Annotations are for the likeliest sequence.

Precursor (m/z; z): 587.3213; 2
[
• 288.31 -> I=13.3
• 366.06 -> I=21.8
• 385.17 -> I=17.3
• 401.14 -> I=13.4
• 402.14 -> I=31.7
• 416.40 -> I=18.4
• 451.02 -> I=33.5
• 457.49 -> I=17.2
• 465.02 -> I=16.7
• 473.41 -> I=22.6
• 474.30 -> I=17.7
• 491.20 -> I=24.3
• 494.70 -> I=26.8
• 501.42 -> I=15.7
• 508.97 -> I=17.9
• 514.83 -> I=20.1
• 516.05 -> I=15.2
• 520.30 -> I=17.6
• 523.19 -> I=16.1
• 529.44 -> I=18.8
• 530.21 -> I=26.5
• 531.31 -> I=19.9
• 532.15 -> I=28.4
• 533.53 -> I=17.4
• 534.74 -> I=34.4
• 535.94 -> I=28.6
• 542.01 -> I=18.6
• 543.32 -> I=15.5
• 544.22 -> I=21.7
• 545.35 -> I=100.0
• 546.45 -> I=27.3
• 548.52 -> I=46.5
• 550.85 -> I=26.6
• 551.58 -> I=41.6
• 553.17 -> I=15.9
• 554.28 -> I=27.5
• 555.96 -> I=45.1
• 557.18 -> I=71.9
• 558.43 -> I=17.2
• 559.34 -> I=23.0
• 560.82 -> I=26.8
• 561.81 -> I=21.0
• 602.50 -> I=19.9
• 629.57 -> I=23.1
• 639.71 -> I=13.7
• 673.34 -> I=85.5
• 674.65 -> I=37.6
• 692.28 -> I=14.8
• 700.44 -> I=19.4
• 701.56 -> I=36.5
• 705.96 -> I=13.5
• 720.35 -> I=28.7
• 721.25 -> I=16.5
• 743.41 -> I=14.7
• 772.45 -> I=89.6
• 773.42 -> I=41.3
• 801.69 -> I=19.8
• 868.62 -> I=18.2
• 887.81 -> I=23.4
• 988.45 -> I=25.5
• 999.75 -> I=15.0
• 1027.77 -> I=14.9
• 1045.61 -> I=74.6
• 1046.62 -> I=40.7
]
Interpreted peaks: y2 +IR 288.31, y3 +W 474.30, y4 +A 545.35, y5 +Q 673.34, y6 +V 772.45, y8 +TD 988.45, y9 +G 1045.61, b4 402.14, b7 +VQA 700.44, b4-17 385.17, y4+i 546.45, y6+i 773.42, y9+i 1046.62
Ranking:
* KGTDVQAWIR [0.99]
Mods: none
Elemental formula: C52H84N16O15
Monoisotopic mass: 1172.6302 Da
Share of listed intensity explained: 33%
Protein match: Lysozyme C (LYZ, P00698)
Taxon: Gallus gallus
Precursor neutral mass: 1172.628 Da
Termini: one end was not made by the enzyme

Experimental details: The biological material was derived from Gallus gallus. Sample conditions: strain: Lohmann Tradition laying hens; material: egg vitelline membrane; time: 28 days storage; treatment: storage at 4 °C. Protease used: trypsin. The instrument used was LTQ Orbitrap Velos. Fragment tolerance: 0.5 m/z.